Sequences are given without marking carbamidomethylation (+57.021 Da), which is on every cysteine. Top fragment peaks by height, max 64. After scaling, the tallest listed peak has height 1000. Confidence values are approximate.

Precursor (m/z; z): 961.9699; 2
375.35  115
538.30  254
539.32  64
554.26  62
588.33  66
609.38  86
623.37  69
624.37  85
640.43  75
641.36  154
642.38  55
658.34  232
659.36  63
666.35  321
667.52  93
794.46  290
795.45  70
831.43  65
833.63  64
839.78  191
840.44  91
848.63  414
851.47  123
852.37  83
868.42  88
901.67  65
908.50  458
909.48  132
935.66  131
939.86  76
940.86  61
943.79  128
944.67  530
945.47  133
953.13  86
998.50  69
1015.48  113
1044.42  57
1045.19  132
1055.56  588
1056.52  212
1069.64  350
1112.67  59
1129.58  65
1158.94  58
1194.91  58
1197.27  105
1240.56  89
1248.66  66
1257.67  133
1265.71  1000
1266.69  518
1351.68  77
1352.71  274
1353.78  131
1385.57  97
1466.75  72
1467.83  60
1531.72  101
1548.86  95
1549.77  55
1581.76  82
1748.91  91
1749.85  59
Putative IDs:
1. NINDNSPIFNQGAYTVR: near certain
Modified residues: none; Mass error: -1.6 ppm; Intensity explained: 76%; Bond coverage: 13 of 16; Neutral mass: 1921.925 Da; Residues whose order the peaks leave open: N1-I2, P7-I8, T15-V16
Fragment annotation:
375.35  115 y3
538.30  254 y4
539.32  64 y4 M+1
554.26  62 b5-NH3
588.33  66 n/a
609.38  86 y5
623.37  69 n/a
624.37  85 y11-H2O^2
640.43  75 b6-H2O
641.36  154 b6-NH3
642.38  55 b6-NH3 M+1
658.34  232 b6
659.36  63 b6 M+1
666.35  321 y6
667.52  93 y6 M+1
794.46  290 y7
795.45  70 y7 M+1
831.43  65 n/a
833.63  64 n/a
839.78  191 n/a
840.44  91 a8
848.63  414 y15^2
851.47  123 b8-NH3
852.37  83 b8-NH3 M+1
868.42  88 b8
901.67  65 n/a
908.50  458 y8
909.48  132 y8 M+1
935.66  131 n/a
939.86  76 n/a
940.86  61 n/a
943.79  128 n/a
944.67  530 n/a
945.47  133 n/a
953.13  86 precursor-H2O^2
998.50  69 b9-NH3
1015.48  113 b9
1044.42  57 n/a
1045.19  132 n/a
1055.56  588 y9
1056.52  212 y9 M+1
1069.64  350 n/a
1112.67  59 b10-NH3
1129.58  65 b10
1158.94  58 n/a
1194.91  58 n/a
1197.27  105 n/a
1240.56  89 b11-NH3
1248.66  66 y11-NH3
1257.67  133 b11
1265.71  1000 y11
1266.69  518 y11 M+1
1351.68  77 n/a
1352.71  274 y12
1353.78  131 y12 M+1
1385.57  97 b13
1466.75  72 y13
1467.83  60 y13 M+1
1531.72  101 b14-NH3
1548.86  95 b14
1549.77  55 b14 M+1
1581.76  82 y14
1748.91  91 b16
1749.85  59 b16 M+1

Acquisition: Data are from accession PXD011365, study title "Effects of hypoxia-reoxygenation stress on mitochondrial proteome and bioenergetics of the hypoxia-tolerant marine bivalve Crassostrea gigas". The sample originates from Magallana gigas. Sample conditions: material: gill mitochondria; extract: phosphoprotein-enriched mitochondrial proteins. The peptides come from proteins digested with trypsin. Fragment m/z values are accurate only to about 0.5.